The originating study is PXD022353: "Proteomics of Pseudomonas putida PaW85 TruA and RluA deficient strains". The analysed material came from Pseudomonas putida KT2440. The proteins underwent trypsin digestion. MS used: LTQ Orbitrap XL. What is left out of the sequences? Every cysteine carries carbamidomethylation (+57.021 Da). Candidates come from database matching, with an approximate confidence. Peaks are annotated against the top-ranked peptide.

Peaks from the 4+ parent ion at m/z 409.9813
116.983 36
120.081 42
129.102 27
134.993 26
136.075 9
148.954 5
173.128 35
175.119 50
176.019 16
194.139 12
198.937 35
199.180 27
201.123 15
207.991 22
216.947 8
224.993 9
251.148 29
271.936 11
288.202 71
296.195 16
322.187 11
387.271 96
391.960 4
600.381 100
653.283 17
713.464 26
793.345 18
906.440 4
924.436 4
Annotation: 175.119 y1 +R, 288.202 y2 +I, 387.271 y3 +V, 194.139 y3²⁺, 600.381 y6 +GGV, 713.464 y7 +I, 251.148 b2 +LH, 322.187 b3 +A, 653.283 b6 +SED, 924.436 b9 +ASL, 793.345 b8-H2O, 173.128 internal-SL-CO, 201.123 internal-SL
Peptide call: LHASEDASLIGGVVIR
ID confidence: 99%
Modified residues: none
Monoisotopic mass: 1635.8944 Da
Precursor mass error: +1.0 ppm
Explained intensity: 62%
Bonds covered: 8 of 15
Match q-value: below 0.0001
Neutral mass: 1635.896 Da
Order not fixed by the main ion series: L1-H2, S4-D6, A7-L9, G11-V13